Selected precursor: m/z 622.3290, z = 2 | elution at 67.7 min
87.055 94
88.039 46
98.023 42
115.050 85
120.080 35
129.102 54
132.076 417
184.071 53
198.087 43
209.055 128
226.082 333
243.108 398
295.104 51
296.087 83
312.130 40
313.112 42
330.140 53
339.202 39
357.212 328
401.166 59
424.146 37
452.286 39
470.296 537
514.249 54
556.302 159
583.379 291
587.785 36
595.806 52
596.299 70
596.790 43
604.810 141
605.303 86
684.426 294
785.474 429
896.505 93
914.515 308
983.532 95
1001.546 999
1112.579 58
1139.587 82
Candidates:
  NQSETTLLD[Dehydrated]LK, highly likely
Elemental formula: C53H90N14O20
Precursor error: -1.7 ppm
Share of listed intensity explained: 74%
Bonds covered: 7 of 10
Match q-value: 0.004
Measured neutral mass: 1242.643 Da
Stretches of unproven order: N1-Q2, D9-K11
Assigned peaks:
1001.546 y9
470.296 y4
785.474 y7
243.108 b2
226.082 b2-NH3
357.212 y3
914.515 y8
684.426 y6
583.379 y5
556.302 y10-H2O^2
983.532 y9-H2O
87.055 a1
896.505 y8-H2O
1112.579 y10-NH3
129.102 y1-H2O
330.140 b3
313.112 b3-NH3
312.130 b3-H2O
339.202 y3-H2O
452.286 y4-H2O

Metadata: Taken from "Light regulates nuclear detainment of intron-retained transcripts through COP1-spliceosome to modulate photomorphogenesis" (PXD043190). The sample analysed here came from Arabidopsis thaliana. Recorded for this sample: genotype: DCS2 overexpression (YFP tag); treatment: immunoprecipitation bait DCS2 (YFP tag). The proteins had been digested by trypsin. How were the spectra acquired? On Orbitrap Fusion, using HCD.